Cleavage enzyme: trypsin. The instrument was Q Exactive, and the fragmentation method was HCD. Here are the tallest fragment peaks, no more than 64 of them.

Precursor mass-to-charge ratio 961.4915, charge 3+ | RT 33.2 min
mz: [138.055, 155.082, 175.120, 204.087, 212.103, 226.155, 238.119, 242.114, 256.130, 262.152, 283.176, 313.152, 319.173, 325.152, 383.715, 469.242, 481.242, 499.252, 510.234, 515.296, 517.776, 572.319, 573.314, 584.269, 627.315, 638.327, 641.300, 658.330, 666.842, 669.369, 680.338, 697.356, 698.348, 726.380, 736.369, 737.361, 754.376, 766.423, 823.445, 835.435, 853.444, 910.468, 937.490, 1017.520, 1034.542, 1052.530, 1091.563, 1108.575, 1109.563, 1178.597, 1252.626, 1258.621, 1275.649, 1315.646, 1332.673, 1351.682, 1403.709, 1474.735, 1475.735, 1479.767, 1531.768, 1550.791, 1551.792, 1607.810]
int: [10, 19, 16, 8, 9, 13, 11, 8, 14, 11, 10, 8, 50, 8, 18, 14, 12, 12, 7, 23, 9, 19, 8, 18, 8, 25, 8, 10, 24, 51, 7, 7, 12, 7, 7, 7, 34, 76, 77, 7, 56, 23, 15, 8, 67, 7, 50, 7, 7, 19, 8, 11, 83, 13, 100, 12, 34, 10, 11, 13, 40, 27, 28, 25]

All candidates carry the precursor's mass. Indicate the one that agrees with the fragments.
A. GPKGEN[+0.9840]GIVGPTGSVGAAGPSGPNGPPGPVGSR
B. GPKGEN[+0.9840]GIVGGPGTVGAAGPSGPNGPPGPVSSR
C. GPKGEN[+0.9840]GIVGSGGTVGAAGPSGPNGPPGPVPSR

A: GPKGEN[+0.9840]GIVGPTGSVGAAGPSGPNGPPGPVGSR. Matching the b and y ions to the spectrum gives 33 for A, 10 for B and 12 for C.

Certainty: 98%
Peak assignments: 155.082 is b2 | 175.120 is y1 | 212.103 is int. PN | 226.155 is int. PK | 238.119 is int. GPT-H2O | 242.114 is int. GPS | 256.130 is int. GPT | 262.152 is y2 | 283.176 is b3 | 313.152 is int. GPTG | 319.173 is y3 | 383.715 is y8^2+ | 469.242 is b5 | 499.252 is int. PTGSVG | 510.234 is int. PSGPNG | 515.296 is y5 | 517.776 is y11^2+ | 572.319 is y6 | 584.269 is b6 | 638.327 is y14^2+ | 658.330 is y15-NH3^2+ | 666.842 is y15^2+ | 669.369 is y7 | 726.380 is a8 | 736.369 is b8-H2O | 754.376 is b8 | 766.423 is y8 | 823.445 is y9 | 835.435 is b9-H2O | 853.444 is b9 | 910.468 is b10 | 937.490 is y10 | 1017.520 is y11-NH3 | 1034.542 is y11 | 1091.563 is y12 | 1108.575 is b12 | 1178.597 is y13 | 1252.626 is b14 | 1258.621 is y14-NH3 | 1275.649 is y14 | 1315.646 is y15-NH3 | 1332.673 is y15 | 1351.682 is b15 | 1403.709 is y16 | 1474.735 is y17 | 1475.735 is y17 M+1 | 1531.768 is y18 | 1550.791 is b18 | 1551.792 is b18 M+1 | 1607.810 is b19